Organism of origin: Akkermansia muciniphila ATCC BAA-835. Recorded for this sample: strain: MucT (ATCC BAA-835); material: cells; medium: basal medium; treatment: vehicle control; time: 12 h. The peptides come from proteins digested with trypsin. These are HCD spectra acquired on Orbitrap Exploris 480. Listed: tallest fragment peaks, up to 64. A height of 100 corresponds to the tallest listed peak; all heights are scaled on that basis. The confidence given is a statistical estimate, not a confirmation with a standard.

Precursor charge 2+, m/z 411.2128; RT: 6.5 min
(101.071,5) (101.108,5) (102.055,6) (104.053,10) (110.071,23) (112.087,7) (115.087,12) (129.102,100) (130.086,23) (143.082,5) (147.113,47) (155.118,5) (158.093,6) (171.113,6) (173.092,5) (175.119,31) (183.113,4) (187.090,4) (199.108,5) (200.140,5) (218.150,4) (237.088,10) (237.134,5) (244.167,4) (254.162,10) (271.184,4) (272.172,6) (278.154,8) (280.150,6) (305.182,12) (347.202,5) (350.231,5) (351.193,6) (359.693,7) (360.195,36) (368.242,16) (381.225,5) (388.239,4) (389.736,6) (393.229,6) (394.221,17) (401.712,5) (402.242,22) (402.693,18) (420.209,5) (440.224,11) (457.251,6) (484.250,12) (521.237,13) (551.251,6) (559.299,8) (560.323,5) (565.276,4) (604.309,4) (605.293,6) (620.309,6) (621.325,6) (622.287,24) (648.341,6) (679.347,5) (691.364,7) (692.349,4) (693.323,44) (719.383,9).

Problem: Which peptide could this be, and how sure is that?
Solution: KAAMDSAK (0.99)

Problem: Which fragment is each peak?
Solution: 101.108: a1 | 104.053: imm(M) | 129.102: y1-18 | 130.086: y1-17 | 147.113: y1 | 183.113: b2-17 | 200.140: b2 | 218.150: y2 | 305.182: y3 | 420.209: y4 | 551.251: y5 | 622.287: y6 | 693.323: y7

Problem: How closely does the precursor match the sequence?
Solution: Taking 411.2129 as the calculated m/z, the error equals -0.3 ppm.

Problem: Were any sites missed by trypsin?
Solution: 1: after K1.

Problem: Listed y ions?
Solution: y1, y2, y3, y4, y5, y6 and y7.